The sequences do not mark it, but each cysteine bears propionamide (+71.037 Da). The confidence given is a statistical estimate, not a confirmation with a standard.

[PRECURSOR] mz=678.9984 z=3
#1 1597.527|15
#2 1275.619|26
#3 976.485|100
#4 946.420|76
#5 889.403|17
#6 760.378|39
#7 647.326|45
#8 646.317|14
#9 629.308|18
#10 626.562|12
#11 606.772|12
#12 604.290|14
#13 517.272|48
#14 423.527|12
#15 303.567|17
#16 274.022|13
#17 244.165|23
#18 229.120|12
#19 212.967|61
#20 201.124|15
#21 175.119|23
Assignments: 175.119 -> y1 | 201.124 -> DI-28 internal | 229.120 -> DI internal | 517.272 -> y5 | 629.308 -> b5-18 | 646.317 -> y6 | 647.326 -> b5 | 889.403 -> y8 | 946.420 -> y9 | 976.485 -> b8
Top hit: RFNQTLTDIGENEGGIDR [0.90]
Molecular formula: C84H135N27O32
Calculated mass: 2033.9766 Da
Observed mass: 2033.973 Da

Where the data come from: Organism of origin: Bos taurus. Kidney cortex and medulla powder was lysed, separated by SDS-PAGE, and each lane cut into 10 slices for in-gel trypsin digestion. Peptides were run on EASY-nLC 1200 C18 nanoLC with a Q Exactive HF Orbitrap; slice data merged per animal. Recorded for this sample: strain: German Holstein; material: kidney cortex and medulla; medium: total mixed ration, 15% crude protein. Digestion enzyme: trypsin. Instrument = Q Exactive HF.